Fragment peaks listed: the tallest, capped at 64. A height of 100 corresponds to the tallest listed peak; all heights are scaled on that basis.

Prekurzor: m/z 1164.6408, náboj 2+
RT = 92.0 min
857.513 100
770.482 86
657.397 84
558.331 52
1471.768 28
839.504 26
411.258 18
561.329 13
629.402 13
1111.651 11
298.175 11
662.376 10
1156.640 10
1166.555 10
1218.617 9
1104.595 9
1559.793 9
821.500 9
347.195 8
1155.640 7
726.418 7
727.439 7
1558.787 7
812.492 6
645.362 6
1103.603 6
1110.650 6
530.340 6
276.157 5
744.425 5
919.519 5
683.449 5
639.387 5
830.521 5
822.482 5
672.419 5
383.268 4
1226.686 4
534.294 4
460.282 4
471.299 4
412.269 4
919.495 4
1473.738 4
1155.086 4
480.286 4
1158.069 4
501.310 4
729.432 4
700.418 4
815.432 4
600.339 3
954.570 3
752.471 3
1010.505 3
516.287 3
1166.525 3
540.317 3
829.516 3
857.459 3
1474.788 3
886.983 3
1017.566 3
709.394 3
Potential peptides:
- SPIIFVLSPGVDPSGSLTTLAEK | 0.99
PTMs: none | Chemical formula: C106H174N24O34 | Precursor mass error: +2.0 ppm | Share of listed intensity explained: 76% | Bonds covered: 15 of 22 | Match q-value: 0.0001
Fragment assignments:
857.513 100 [b8]
770.482 86 [b7]
657.397 84 [b6]
558.331 52 [b5]
1471.768 28 [y15]
839.504 26 [b8-H2O]
411.258 18 [b4]
561.329 13 [y5]
629.402 13 [a6]
1111.651 11 [?]
298.175 11 [b3]
662.376 10 [y6]
1156.640 10 [?]
1166.555 10 [?]
1218.617 9 [y12]
1104.595 9 [?]
1559.793 9 [y16 iso1]
821.500 9 [?]
347.195 8 [y3]
1155.640 7 [precursor-H2O²⁺]
726.418 7 [?]
727.439 7 [?]
1558.787 7 [y16]
812.492 6 [?]
645.362 6 [?]
1103.603 6 [y11]
1110.650 6 [b11]
530.340 6 [?]
276.157 5 [y2]
744.425 5 [?]
919.519 5 [y9]
683.449 5 [internal PIIFVL]
639.387 5 [b6-H2O]
830.521 5 [?]
822.482 5 [?]
672.419 5 [?]
383.268 4 [a4]
1226.686 4 [?]
534.294 4 [?]
460.282 4 [y4]
471.299 4 [internal PIIF]
412.269 4 [?]
919.495 4 [?]
1473.738 4 [?]
1155.086 4 [?]
480.286 4 [?]
1158.069 4 [?]
501.310 4 [?]
729.432 4 [?]
700.418 4 [?]
815.432 4 [?]
600.339 3 [?]
954.570 3 [b9]
752.471 3 [b7-H2O]
1010.505 3 [?]
516.287 3 [?]
1166.525 3 [?]
540.317 3 [b5-H2O]
829.516 3 [a8]
857.459 3 [?]
1474.788 3 [?]
886.983 3 [?]
1017.566 3 [?]
709.394 3 [?]

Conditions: The sample was prepared from Adineta vaga. Recorded for this sample: material: whole animal soluble protein extract. Proteins were subjected to digestion with trypsin. Spectra were acquired on timsTOF Pro.